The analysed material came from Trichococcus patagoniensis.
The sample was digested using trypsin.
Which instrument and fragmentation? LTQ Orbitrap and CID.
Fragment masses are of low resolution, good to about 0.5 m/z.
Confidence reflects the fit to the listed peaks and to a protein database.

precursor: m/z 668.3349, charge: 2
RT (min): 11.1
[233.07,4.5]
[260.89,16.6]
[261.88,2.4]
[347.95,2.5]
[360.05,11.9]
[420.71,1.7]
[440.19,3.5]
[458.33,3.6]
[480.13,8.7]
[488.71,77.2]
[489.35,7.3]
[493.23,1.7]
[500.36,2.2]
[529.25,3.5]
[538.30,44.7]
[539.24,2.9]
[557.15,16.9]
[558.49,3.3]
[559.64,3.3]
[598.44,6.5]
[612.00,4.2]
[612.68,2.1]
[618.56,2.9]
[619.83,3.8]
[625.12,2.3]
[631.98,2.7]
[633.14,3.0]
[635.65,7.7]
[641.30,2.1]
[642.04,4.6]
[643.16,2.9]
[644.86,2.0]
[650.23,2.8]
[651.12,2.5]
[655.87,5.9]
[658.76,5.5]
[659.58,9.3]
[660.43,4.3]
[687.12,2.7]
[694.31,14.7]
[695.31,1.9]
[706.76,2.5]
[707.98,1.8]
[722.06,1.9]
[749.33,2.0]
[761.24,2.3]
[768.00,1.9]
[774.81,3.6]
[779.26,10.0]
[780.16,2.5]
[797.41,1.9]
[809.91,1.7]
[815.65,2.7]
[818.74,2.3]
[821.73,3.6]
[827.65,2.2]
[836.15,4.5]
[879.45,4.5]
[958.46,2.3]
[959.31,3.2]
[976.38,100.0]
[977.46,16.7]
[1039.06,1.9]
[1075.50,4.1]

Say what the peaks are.
- 557.15: y5
- 694.31: y6 +H
- 976.38: y9 +PGQ
- 488.71: y9 2+
- 1075.50: y10 +V
- 538.30: y10 2+
- 260.89: b2 +PY
- 360.05: b3 +V
- 779.26: b7
- 836.15: b8 +G
- 959.31: y9-NH3
- 625.12: b6-NH3
- 761.24: b7-H2O
- 233.07: a2
- 695.31: y6 iso1
- 780.16: b7 iso1
- 977.46: y9 iso1

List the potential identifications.
PYVPGQHGPNNR
Est. probability: 99%
Lower-ranked matches: -

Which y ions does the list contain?
y5, y6, y9 and y10.

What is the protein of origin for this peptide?
Small ribosomal subunit protein uS4 (rpsD, A0A2T5IR70), residues 30 to 41.